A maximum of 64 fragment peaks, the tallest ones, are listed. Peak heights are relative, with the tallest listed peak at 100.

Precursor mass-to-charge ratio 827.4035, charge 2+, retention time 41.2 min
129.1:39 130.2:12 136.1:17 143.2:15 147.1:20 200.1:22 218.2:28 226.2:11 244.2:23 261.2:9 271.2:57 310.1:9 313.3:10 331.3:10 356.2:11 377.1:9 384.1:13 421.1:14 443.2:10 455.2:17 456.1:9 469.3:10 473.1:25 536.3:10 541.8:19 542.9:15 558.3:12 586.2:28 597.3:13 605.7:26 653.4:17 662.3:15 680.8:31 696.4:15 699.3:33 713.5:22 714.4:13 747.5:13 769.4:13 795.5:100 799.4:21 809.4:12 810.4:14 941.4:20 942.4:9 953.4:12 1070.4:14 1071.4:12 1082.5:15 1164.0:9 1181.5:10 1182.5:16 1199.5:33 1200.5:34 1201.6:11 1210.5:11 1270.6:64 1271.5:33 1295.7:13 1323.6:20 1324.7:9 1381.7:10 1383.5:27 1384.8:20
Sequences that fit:
  AAQIAEEIESSSQYK | 99%
Calculated mass: 1652.7893 Da; Explained intensity: 41%; Bonds covered: 9 of 14; Measured neutral mass: 1652.792 Da
Ions assigned:
mz,ion
129.1,y1-H2O
136.1,imm Y
143.2,b2
147.1,y1
271.2,b3
310.1,y2
356.2,a4
384.1,b4
455.2,b5
699.3,y6
713.5,b7
809.4,b8-NH3
810.4,y7-H2O
941.4,y8
942.4,y8+i
1070.4,y9
1071.4,y9+i
1182.5,y10-NH3
1199.5,y10
1270.6,y11
1271.5,y11+i
1383.5,y12

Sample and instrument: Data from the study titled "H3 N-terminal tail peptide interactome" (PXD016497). Material from Xenopus laevis was analysed. Sample conditions: material: egg extract; extract: biotinylated H3.3 N-terminal tail peptide pull-down, streptavidin beads. Digest: trypsin. Note that the data were acquired on Orbitrap Fusion with HCD fragmentation. The fragment scans are low resolution (about ±0.5 m/z).